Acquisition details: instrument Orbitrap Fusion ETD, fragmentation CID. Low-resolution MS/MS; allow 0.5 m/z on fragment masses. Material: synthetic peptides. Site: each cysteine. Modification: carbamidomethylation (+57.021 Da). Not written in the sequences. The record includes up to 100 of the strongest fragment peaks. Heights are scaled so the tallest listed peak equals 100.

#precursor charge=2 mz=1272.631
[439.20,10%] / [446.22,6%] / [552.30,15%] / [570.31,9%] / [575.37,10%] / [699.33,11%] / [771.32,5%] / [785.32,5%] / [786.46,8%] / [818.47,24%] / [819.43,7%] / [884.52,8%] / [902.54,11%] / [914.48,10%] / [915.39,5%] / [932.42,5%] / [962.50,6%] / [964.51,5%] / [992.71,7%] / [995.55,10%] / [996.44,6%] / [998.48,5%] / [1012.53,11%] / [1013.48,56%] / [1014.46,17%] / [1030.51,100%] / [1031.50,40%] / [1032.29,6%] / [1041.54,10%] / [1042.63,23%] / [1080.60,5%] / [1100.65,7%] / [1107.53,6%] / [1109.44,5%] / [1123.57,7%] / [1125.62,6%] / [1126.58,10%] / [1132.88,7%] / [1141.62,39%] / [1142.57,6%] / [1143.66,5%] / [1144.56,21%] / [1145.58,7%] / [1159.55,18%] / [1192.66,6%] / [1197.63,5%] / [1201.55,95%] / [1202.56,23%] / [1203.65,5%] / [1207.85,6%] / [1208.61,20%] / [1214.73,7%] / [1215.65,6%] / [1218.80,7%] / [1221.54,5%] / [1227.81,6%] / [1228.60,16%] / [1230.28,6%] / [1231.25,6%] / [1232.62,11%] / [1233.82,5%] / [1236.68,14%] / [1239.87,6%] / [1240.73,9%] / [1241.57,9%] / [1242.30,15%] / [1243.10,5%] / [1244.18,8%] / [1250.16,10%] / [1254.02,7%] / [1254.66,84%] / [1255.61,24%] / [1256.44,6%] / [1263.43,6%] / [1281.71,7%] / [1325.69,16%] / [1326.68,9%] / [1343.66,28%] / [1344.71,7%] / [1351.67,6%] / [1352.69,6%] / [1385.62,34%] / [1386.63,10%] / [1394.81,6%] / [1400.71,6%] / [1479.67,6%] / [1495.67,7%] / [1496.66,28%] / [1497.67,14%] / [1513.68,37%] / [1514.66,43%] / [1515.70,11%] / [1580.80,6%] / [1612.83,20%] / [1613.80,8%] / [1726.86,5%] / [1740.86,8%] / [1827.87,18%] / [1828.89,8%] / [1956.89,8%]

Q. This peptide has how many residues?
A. A total of 22 residues.

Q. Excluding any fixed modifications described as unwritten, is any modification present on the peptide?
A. None to report.

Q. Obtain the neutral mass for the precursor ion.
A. The value is 2543.247 Da, the product of (m/z − 1.00728) and 2.

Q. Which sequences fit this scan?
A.
  EPFTLESQVQIAGNPDGWEWIK 99%

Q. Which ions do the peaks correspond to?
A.
446.22	y3
570.31	b5-H2O
575.37	y4
699.33	b6-H2O
786.46	b7-H2O
818.47	y6
819.43	y6 isotope
914.48	b8-H2O or y16++
932.42	b8
1012.53	y8-H2O
1013.48	b9-H2O
1030.51	y8
1126.58	y9-H2O
1141.62	b10-H2O
1144.56	y9
1145.58	y9 isotope
1159.55	b10
1201.55	y10
1202.56	y10 isotope
1254.66	b11-H2O
1325.69	b12-H2O
1343.66	b12
1344.71	b12 isotope
1385.62	y12
1386.63	y12 isotope
1400.71	b13
1495.67	y13-H2O
1496.66	y13-NH3 or b14-H2O
1513.68	y13
1514.66	b14
1515.70	b14 isotope
1612.83	y14
1613.80	y14 isotope
1726.86	b16
1740.86	y15
1827.87	y16
1828.89	y16 isotope
1956.89	y17

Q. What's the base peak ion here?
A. m/z 1030.51 is labelled y8, which refers to the last 8 residues (PDGWEWIK), charge 1+.

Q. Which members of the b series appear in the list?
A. b8, b10, b12, b13, b14 and b16.